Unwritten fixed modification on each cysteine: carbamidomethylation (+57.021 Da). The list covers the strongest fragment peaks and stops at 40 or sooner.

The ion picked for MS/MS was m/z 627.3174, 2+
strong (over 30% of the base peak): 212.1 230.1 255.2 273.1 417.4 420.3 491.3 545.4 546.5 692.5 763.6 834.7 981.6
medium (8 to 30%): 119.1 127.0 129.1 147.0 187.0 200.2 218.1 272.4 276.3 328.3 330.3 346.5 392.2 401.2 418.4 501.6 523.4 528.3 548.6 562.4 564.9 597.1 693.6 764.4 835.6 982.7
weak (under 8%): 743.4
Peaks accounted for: y1-H2O = 129.1, y2-H2O = 200.2, y2 = 218.1, b2-H2O = 255.2, b2 or y5++ = 273.1, y3-H2O = 328.3, a3 = 392.2, y4 = 417.4, y4 isotope = 418.4, b3 = 420.3, b4 = 491.3, y5-NH3 = 528.3, y5 = 545.4, b5 = 562.4, y6 = 692.5, y6 isotope = 693.6, y7 = 763.6, y7 isotope = 764.4, y8 = 834.7, y8 isotope = 835.6, y9 = 981.6, y9 isotope = 982.7
Shortlist:
1) (carb)-TQFAAFQAQAK, high, 90%
Mods: carbamylation on the N-terminus | Formula: C56H84N16O17 | Explained intensity: 72% | Cleavages seen: 7 of 10 | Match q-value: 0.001 | Observed mass: 1252.620 Da | Order taken from the database: T1-Q2, A8-Q9, A10-K11

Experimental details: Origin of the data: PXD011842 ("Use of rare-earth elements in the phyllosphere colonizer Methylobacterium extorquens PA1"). The sample analysed here came from Methylorubrum extorquens PA1. Conditions of this sample: strain: PA1; material: bacterial cells. Protease: trypsin. Fragment spectra were generated by HCD and measured on Orbitrap Fusion. Fragment tolerance: 0.5 m/z.